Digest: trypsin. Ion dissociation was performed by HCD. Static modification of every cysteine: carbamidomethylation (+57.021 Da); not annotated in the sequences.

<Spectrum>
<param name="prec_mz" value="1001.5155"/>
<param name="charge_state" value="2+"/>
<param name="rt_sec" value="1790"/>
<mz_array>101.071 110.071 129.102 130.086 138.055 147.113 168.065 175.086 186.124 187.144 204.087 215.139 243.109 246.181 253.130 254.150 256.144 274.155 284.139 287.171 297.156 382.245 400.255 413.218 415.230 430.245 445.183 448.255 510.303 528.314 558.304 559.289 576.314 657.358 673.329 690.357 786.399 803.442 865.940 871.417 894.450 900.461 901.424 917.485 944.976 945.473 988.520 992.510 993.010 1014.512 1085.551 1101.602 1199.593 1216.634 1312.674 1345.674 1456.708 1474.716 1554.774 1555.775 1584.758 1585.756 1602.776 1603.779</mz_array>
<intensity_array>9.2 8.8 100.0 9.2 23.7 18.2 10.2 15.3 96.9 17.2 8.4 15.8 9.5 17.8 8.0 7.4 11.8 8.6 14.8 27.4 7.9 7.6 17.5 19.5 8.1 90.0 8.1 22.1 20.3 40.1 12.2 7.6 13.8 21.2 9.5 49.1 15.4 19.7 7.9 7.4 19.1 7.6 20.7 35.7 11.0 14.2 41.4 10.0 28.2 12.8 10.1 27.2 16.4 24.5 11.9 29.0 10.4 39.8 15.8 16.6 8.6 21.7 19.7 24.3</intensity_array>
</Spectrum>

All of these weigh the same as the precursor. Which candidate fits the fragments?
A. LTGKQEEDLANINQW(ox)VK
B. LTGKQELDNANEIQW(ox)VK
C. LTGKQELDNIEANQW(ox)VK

A
A count of matched b and y ions gives 27 for A, 17 for B and 19 for C.

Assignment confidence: strong, 90%
Fragment annotation: 147.113 y1 | 246.181 y2 | 448.255 y3 | 576.314 y4 | 690.357 y5 | 803.442 y6 | 917.485 y7 | 988.520 y8 | 1101.602 y9 | 1216.634 y10 | 1345.674 y11 | 1474.716 y12 | 1602.776 y13 | 865.940 y14^2 | 894.450 y15^2 | 944.976 y16^2 | 215.139 b2 | 400.255 b4 | 528.314 b5 | 657.358 b6 | 786.399 b7 | 901.424 b8 | 1014.512 b9 | 1085.551 b10 | 1199.593 b11 | 1312.674 b12 | 1554.774 b14 | 129.102 y1-H2O | 130.086 y1-NH3 | 430.245 y3-H2O | 558.304 y4-H2O | 559.289 y4-NH3 | 900.461 y7-NH3 | 1456.708 y12-H2O | 1584.758 y13-H2O | 1585.756 y13-NH3 | 254.150 b3-H2O | 382.245 b4-H2O | 510.303 b5-H2O | 187.144 a2 | 992.510 precursor-H2O^2 | 993.010 precursor-NH3^2 | 186.124 int. GK | 243.109 int. NQ | 287.171 int. TGK | 415.230 int. TGKQ | 445.183 int. NQW(ox) | 101.071 imm Q | 945.473 y16^2+i | 1555.775 b14+i | 1603.779 y13+i